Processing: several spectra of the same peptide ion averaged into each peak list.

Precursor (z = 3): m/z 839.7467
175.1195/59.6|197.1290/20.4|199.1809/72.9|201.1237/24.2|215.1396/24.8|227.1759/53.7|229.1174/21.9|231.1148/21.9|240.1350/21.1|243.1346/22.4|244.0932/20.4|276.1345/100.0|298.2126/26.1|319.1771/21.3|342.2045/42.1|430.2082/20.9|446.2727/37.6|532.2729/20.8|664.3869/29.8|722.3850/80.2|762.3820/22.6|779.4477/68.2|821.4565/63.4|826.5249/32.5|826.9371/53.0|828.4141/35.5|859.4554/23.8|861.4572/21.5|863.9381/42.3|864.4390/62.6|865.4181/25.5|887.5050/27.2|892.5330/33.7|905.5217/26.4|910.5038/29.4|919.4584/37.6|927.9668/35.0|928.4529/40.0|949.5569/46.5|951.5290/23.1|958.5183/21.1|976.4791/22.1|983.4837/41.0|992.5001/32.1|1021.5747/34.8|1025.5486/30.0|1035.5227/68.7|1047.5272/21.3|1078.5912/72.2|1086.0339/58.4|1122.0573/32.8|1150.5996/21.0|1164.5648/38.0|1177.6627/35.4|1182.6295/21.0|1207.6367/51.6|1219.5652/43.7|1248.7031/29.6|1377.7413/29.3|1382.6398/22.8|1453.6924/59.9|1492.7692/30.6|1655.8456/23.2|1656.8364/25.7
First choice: AGFATSQQAYDEAVEKVFESLAR, probability 0.99
Modified residues: none
Molecular formula: C111H169N29O38
Explained intensity: 48%
Annotated peaks: {"y1": 175.1195, "int(SL)": 201.1237, "int(VE)": 229.1174, "b3": 276.1345, "b5-H2O": 430.2082, "y4": 446.2727, "y6": 722.3850, "y7": 821.4565, "y14²⁺": 828.4141, "y15²⁺": 863.9381, "y15²⁺+i": 864.4390, "y16-NH3²⁺": 919.4584, "y16²⁺": 927.9668, "y16²⁺+i": 928.4529, "y8": 949.5569, "y17-NH3²⁺": 983.4837, "y18²⁺": 1035.5227, "y9": 1078.5912, "y19²⁺": 1086.0339, "y10": 1177.6627, "y11": 1248.7031, "y12": 1377.7413, "y13": 1492.7692, "y14": 1655.8456, "y14+i": 1656.8364}

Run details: The sample was taken from Escherichia coli. The experiment used HCD for fragmentation.